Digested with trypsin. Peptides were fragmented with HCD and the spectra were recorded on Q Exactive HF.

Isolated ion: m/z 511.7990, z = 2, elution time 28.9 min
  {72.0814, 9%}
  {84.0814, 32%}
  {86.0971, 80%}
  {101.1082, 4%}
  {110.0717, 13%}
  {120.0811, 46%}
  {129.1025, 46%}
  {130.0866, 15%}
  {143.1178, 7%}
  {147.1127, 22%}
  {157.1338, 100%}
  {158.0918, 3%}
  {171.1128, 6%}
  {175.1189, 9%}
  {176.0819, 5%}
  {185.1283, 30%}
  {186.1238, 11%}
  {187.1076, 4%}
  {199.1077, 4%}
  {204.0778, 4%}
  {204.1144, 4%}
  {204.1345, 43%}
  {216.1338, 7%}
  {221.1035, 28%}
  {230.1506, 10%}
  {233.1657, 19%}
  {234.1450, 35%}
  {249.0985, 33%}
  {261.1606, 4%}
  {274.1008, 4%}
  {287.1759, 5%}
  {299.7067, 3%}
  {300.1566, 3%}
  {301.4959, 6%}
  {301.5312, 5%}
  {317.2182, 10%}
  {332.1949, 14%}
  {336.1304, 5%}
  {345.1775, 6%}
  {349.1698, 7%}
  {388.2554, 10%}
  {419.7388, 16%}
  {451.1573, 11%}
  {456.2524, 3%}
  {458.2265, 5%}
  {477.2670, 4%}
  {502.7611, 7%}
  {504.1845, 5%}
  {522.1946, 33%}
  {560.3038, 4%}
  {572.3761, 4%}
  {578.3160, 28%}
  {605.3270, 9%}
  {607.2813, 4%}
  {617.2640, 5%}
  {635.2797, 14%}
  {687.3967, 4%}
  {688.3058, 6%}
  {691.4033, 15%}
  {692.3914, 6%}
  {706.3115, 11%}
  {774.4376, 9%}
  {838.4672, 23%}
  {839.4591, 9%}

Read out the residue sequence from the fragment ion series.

Precursor m/z 511.7990, charge 2+, neutral mass 1021.583 Da.

Reading the y ions from the C-terminus, with water plus a proton (19.018) as the start:
y1 147.1127: +128.0949 = K
y2 234.1450: +87.0323 = S
y3 349.1698: +115.0248 = D
y4 477.2670: +128.0972 = K
y5 578.3160: +101.0490 = T
y6 691.4033: +113.0873 = L/I
y7 838.4672: +147.0639 = F
The last y ion falls 184.12 short of MH+, which corresponds to a gap that fits A + L/I (order open)

b series (read from the N-terminus; start 1.007, a proton):
b2 185.1283: +184.1210 = a gap that fits A + L/I (order open)
b3 332.1949: +147.0666 = F

Putting the steps together: <gap 184.1210>FLTKDSK. This is not a full sequence. Each L may be isoleucine.

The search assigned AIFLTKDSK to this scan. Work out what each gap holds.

Gap 184.1210 -> AI (184.121)
Its calculated mass is 1021.581 Da, and the precursor gives 1021.583.

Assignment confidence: 99%
Assigned peaks: 84.08: imm. K-NH3, 86.10: imm. L/I, 101.11: imm. K, 120.08: imm. F, 129.10: y1-H2O+, 130.09: y1-NH3+, 147.11: y1+, 157.13: a2+, 185.13: b2+, 216.13: y2-H2O+, 230.15: int TK, 233.17: int IF-CO, 234.15: y2+, 261.16: int IF, 332.19: b3+, 345.18: int TKD, 349.17: y3+, 419.74: y7++, 477.27: y4+, 560.30: y5-H2O+, 578.32: y5+, 691.40: y6+, 838.47: y7+